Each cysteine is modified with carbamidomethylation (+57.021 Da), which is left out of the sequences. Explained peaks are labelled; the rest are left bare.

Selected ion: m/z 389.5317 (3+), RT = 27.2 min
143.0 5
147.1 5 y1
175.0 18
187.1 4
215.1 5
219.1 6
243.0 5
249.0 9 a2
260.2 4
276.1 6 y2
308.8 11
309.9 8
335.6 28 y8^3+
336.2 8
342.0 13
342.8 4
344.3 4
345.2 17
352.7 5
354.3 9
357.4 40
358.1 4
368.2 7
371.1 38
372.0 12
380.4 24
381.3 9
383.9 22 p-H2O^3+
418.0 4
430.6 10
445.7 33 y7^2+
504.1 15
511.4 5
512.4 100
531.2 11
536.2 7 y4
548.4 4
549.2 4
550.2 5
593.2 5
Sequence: M(diox)LKPEM(ox)IEK
Confidence: probable
Lower-ranked matches: none found
Mods: dioxidation on M1 and oxidation on M6 | Precursor error: +0.8 ppm | Bonds covered: 5 of 8 | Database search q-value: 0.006 | Order taken from the database: K3-E5, M6-I7

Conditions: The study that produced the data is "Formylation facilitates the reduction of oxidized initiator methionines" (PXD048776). Sample species: Escherichia coli. Sample details: method: C18 nanoLC, Orbitrap Fusion Lumos, positive mode, DDA CID. For digestion, trypsin was used. MS/MS fragmentation: CID. Fragments were measured at unit resolution, so match them within 0.5 m/z.